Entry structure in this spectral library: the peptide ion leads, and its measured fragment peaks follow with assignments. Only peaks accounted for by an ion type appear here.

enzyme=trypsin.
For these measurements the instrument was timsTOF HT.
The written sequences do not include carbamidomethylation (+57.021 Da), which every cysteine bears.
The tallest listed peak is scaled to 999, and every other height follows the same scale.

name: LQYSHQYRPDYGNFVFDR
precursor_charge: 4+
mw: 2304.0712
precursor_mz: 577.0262
ions:
  437.215: 856  # y3
  536.285: 309  # y4
  572.532: 50  # precursor-H2O++++
  644.802: 52  # b10++
  645.307: 55  # b10++ iso1
  754.853: 189  # b12++
  885.413: 108  # b14++
  1385.665: 63  # y11
  1491.671: 50  # b12-NH3
  1605.724: 65  # b13-NH3
  1622.742: 999  # b13
  1813.844: 231  # y14
  1882.854: 45  # y15-H2O
  1900.868: 65  # y15
  2046.910: 74  # y16-NH3
  2063.936: 338  # y16
  2173.979: 506  # y17-H2O
  2191.999: 181  # y17
Assignment confidence: high

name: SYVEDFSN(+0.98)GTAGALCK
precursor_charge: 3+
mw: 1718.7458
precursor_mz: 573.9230
ions:
  223.106: 117  # a2
  251.103: 188  # b2
  307.146: 156  # y2
  350.173: 70  # b3
  420.232: 72  # y3
  437.709: 120  # y9-H2O++
  548.286: 999  # y5
  576.236: 92  # b5-H2O
  594.241: 253  # b5
  619.322: 713  # y6
  713.315: 72  # a6
  720.370: 335  # y7
  723.297: 61  # b6-H2O
  741.307: 101  # b6
  759.385: 132  # y8-H2O
  777.394: 208  # y8
  828.343: 54  # b7
  874.407: 290  # y9-H2O
  892.418: 355  # y9
  961.439: 367  # y10-H2O
  979.445: 100  # y10
  1108.505: 103  # y11-H2O
  1126.526: 68  # y11
  1451.636: 81  # y14-H2O
Assignment confidence: high

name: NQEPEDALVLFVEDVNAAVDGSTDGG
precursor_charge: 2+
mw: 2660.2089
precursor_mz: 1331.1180
ions:
  372.155: 67  # b3
  436.170: 47  # y5
  493.188: 123  # y6
  608.218: 628  # y7
  625.317: 54  # int. PEDALV
  707.283: 292  # y8
  713.275: 77  # b6
  778.322: 569  # y9
  784.309: 158  # b7
  849.358: 144  # y10
  897.397: 390  # b8
  963.405: 324  # y11
  979.441: 119  # b9-NH3
  996.463: 999  # b9
  1062.474: 48  # y12
  1092.517: 102  # b10-NH3
  1109.548: 616  # b10
  1177.489: 62  # y13
  1256.611: 161  # b11
  1257.623: 182  # b11 iso1
  1306.537: 240  # y14
  1322.607: 110  # precursor-NH3++
  1355.675: 75  # b12
  1405.598: 302  # y15
  1552.668: 149  # y16
  2054.021: 51  # b19
  2661.213: 104  # precursor
Assignment confidence: high